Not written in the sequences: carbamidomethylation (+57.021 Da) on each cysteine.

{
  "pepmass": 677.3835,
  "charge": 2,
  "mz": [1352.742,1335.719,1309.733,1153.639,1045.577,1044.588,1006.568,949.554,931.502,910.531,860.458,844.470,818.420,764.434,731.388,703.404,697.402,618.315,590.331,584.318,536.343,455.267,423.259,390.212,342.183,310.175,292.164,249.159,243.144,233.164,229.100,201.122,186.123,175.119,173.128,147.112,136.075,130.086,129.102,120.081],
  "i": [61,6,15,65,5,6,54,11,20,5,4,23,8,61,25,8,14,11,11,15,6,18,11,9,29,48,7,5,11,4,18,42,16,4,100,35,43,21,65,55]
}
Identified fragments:
147.112  y1 +K
310.175  y2 +Y
423.259  y3 +I
536.343  y4 +I
764.434  y6 +PM
949.554  y8 +GK
1006.568  y9 +G
1153.639  y10 +F
201.122  b2 +SL
590.331  b6
818.420  b8 +PM
931.502  b9 +I
1044.588  b10 +I
129.102  y1-H2O
130.086  y1-NH3
292.164  y2-H2O
173.128  a2
186.123  internal-GK
229.100  internal-PM
243.144  internal-GGK
342.183  internal-PMI
390.212  internal-FGGK
455.267  internal-PMII
120.081  immonium F
136.075  immonium Y
Suggested sequence: SLFGGKPMIIYK (prob. 99%)
Modifications: none
Monoisotopic mass: 1352.7526 Da
Specificity: one end was not made by the enzyme
Order not shown by the fragments: S1-L2, G5-K6, P7-M8

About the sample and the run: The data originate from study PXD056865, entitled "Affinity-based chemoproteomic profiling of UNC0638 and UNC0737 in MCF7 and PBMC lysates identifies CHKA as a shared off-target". Derived from Homo sapiens. enzyme=trypsin. Instrument = Q Exactive. Charge deconvolution was applied to those fragments whose charge was readable.